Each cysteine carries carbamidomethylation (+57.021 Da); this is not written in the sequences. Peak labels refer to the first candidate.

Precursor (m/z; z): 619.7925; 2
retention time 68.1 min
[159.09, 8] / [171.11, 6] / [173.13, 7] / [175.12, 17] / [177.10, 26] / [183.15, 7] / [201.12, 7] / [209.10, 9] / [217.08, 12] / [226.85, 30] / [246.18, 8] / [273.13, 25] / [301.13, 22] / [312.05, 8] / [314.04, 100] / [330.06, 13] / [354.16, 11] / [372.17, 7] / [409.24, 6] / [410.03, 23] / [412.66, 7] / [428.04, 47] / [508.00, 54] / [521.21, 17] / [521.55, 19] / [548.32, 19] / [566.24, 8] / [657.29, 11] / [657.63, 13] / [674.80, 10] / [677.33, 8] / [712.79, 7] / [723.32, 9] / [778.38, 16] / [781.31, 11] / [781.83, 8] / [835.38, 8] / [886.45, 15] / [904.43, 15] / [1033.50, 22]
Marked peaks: 677.33 (y6), 778.38 (y7), 217.08 (b2), 835.38 (b8)
Possible sequences: {"TDMLTAMAEQK": "90%"}
Modified residues: none
Elemental formula: C50H87N13O19S2
Theoretical neutral mass: 1237.5683 Da
Error: +1.8 ppm
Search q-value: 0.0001
Taxon: Escherichia coli

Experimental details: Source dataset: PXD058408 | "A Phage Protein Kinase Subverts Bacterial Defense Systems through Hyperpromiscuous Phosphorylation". Derived from Escherichia coli. The sample: material: cells. Protease used: trypsin. Fragmented using HCD.